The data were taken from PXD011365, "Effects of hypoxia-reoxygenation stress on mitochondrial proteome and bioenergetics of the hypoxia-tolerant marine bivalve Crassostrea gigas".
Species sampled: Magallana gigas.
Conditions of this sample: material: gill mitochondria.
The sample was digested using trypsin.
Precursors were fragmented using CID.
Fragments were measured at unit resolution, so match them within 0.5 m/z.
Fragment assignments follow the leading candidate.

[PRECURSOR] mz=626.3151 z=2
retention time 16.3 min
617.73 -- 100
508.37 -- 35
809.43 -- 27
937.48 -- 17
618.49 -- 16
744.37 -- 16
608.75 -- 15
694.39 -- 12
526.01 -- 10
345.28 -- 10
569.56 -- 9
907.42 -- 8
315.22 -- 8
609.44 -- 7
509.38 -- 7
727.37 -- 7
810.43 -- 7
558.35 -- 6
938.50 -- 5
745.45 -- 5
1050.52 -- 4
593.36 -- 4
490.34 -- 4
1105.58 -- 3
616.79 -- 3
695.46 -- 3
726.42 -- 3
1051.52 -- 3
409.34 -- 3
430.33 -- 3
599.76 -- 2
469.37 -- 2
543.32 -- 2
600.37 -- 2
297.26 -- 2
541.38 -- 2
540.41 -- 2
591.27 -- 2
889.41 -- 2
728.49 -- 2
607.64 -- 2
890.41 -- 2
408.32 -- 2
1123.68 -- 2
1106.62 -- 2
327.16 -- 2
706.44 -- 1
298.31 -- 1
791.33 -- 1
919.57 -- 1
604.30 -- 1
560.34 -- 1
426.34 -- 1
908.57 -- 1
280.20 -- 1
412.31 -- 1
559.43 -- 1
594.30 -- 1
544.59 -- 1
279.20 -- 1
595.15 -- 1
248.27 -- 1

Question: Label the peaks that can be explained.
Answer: 345.28 y3; 508.37 y4; 694.39 y6; 809.43 y7; 937.48 y8; 469.37 y8++; 1050.52 y9; 526.01 y9++; 569.56 y10++; 315.22 b3; 558.35 b5; 744.37 b7; 907.42 b8; 1105.58 b10; 490.34 y4-H2O; 297.26 b3-H2O; 540.41 b5-H2O; 541.38 b5-NH3; 726.42 b7-H2O; 727.37 b7-NH3; 617.73 p-H2O++; 509.38 y4 isotope; 559.43 b5 isotope; 695.46 y6 isotope; 728.49 b7-NH3 isotope; 745.45 b7 isotope; 810.43 y7 isotope; 908.57 b8 isotope; 938.50 y8 isotope; 1051.52 y9 isotope; 1106.62 b10 isotope

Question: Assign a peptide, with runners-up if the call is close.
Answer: NSLKDGEYPTK (prob. 99%)

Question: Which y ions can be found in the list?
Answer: y3, y4, y6, y7, y8, y9 and y10.

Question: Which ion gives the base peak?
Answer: Identity of m/z 617.73: p-H2O++ - the whole peptide after loss of water.

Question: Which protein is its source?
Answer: Neural cell adhesion molecule 1 (A0A8W8L2H7), residues 626 to 636 (shared; other genes: 3).